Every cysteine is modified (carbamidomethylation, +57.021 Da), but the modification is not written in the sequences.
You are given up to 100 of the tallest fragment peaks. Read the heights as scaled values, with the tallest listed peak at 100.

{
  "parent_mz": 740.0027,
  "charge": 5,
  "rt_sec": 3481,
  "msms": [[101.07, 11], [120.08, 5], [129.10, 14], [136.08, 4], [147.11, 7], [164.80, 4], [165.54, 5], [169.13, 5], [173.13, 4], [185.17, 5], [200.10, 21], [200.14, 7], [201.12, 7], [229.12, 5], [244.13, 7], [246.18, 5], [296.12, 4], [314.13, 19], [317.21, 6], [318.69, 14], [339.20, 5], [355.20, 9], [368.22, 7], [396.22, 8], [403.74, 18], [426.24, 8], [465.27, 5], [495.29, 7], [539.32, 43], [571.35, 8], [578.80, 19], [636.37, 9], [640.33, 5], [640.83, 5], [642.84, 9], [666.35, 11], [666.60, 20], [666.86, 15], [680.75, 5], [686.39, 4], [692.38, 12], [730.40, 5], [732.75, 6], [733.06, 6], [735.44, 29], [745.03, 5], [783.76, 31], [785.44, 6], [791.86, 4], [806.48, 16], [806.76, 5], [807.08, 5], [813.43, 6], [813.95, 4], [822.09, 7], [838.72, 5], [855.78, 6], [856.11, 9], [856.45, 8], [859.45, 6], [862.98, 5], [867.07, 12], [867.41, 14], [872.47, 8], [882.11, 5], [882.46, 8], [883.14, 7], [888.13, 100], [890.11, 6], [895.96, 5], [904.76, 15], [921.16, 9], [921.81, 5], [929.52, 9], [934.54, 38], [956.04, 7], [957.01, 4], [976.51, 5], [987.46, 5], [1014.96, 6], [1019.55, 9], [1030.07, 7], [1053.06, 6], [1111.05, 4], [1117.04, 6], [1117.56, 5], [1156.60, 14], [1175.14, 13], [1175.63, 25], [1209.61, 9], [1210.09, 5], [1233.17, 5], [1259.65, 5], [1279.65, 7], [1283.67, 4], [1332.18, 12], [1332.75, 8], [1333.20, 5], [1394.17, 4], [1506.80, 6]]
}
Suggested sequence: APSVALPVAQVPTDPGHFSVLLDVKHFSPEEIAVK with an M+1 precursor
Assignment confidence: 0.90
Calculated mass: 3693.9770 Da; Intensity explained: 54%; Bond coverage: 22 of 34; From protein: Heat shock protein beta-6 (HSPB6, O14558); Residues: 57-91; Neutral mass: 3694.977 Da (M+1 peak); Stretches of unproven order: A1-V4, P15-F18, S19-V20, L21-D23, P29-I32
Peak assignments: 147.11 -> y1, 246.18 -> y2, 317.21 -> y3, 785.44 -> y7, 872.47 -> y8, 1019.55 -> y9, 1156.60 -> y10, 578.80 -> y10 2+, 642.84 -> y11 2+, 692.38 -> y12 2+, 862.98 -> y15 2+, 956.04 -> y17 2+, 1175.14 -> y21 2+, 783.76 -> y21 3+, 822.09 -> y22 3+, 855.78 -> y23 3+, 888.13 -> y24 3+, 921.16 -> y25 3+, 355.20 -> b4, 426.24 -> b5, 539.32 -> b6, 636.37 -> b7, 735.44 -> b8, 806.48 -> b9, 934.54 -> b10, 129.10 -> y1-H2O, 200.10 -> internal-AQ, 296.12 -> internal-PTD-H2O, 314.13 -> internal-PTD, 396.22 -> internal-PVAQ, 495.29 -> internal-PVAQV, 101.07 -> Imm-Q, 120.08 -> Imm-F, 1175.63 -> y21 2+ M+1

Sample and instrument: organism=Homo sapiens. Protease used: trypsin. Note that fragmentation was by HCD.